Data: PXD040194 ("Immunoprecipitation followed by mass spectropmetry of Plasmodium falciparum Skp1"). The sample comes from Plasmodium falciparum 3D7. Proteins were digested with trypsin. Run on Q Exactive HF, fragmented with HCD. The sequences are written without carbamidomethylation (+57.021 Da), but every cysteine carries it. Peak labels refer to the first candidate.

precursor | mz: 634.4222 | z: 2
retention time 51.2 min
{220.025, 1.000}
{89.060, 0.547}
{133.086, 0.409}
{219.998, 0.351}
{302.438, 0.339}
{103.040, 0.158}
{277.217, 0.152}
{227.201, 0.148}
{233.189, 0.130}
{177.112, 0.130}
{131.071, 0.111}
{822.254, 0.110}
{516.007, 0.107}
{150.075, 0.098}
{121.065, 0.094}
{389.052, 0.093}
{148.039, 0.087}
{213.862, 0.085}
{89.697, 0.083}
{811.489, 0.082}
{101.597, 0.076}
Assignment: no confident match